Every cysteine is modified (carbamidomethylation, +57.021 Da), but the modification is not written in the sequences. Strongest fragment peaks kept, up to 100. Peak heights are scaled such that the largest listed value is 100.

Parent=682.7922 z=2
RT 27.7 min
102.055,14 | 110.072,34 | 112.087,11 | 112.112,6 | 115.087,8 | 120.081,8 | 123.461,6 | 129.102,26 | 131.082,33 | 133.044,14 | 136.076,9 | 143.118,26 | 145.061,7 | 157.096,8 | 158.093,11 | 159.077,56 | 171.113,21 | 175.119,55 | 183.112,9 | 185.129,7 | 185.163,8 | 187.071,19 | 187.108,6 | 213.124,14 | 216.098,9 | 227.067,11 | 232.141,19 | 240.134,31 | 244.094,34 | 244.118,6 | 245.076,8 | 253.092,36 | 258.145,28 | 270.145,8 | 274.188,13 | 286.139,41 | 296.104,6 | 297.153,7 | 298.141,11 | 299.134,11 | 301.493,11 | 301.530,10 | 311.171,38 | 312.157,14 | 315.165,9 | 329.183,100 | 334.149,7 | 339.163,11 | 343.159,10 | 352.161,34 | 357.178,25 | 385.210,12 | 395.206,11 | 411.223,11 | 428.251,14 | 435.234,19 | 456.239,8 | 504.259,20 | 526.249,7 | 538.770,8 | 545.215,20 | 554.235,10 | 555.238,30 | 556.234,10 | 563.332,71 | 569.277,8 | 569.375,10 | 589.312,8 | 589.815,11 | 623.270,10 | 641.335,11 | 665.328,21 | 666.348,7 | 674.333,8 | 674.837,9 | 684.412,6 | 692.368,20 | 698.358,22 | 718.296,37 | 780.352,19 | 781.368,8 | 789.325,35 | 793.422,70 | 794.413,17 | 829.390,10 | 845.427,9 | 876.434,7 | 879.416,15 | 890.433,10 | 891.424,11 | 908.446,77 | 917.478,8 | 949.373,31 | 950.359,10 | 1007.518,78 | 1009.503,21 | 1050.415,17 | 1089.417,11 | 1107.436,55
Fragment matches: 175.119 is y1, 232.141 is y2, 395.206 is y3, 555.238 is y4, 718.296 is y5, 949.373 is y7, 1050.415 is y8, 1107.436 is y9, 159.077 is b2, 258.145 is b3, 315.165 is b4, 158.093 is y1-17, 1089.417 is y9-18, 545.215 is y9-18(2+), 240.134 is b3-18, 297.153 is b4-18, 131.082 is a2, 329.183 is internal-AVGT, 112.087 is R-17 immonium, 133.044 is C(cam) immonium, 136.076 is Y immonium
Shortlist:
  SAVGTCAYCYGR (99%)
PTMs: only the fixed ones | Error: +3.6 ppm | Bond coverage: 9 of 11 | Neutral mass: 1363.570 Da | Order not fixed by the main ion series: S1-A2, C6-A7

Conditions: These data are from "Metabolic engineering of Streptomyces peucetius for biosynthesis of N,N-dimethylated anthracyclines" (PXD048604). Species of origin: Streptomyces peucetius subsp. caesius. The proteins had been digested by trypsin. Acquired on Q Exactive HF with HCD.